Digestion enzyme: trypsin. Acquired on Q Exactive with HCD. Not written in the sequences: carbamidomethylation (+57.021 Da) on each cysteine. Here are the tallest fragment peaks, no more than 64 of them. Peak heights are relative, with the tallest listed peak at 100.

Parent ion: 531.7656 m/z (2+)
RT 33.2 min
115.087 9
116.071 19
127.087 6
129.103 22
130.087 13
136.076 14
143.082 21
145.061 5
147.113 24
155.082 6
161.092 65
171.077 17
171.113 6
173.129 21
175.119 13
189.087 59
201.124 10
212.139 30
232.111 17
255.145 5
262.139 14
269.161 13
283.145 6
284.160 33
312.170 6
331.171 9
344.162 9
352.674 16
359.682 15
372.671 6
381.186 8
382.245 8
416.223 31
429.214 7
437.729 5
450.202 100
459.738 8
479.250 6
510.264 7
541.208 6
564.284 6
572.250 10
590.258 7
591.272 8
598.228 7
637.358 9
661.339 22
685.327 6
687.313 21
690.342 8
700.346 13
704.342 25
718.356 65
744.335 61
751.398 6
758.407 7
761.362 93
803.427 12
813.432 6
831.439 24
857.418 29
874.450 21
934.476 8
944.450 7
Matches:
* TSLGPR[Deamidated]GMDK (confidence 0.90)
PTMs: citrullination on R6
Theoretical neutral mass: 1061.5175 Da
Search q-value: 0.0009
Neutral mass: 1061.517 Da
Order not fixed by the main ion series: T1-S2, P5-R6, G7-M8
Explained peaks:
y4 450.202
y7 761.362
a2 161.092
y7-NH3 744.335
b2 189.087
b3-H2O 284.160
y8-NH3 857.418
y6 704.342
y1 147.113
y1-H2O 129.103
y8 874.450
y6-NH3 687.313
SL-CO internal 173.129
b2-H2O 171.077
y6++ 352.674
y2 262.139
y1-NH3 130.087
SL internal 201.124
y6-NH3++ 344.162
y7++ 381.186
y8-NH3++ 429.214
y9-NH3 944.450
y5-NH3 590.258
GPR[Deamidated] internal 312.170
y7-NH3++ 372.671
LG internal 171.113
GP internal 155.082
GP-CO internal 127.087
y8++ 437.729
PR[Deamidated] internal 255.145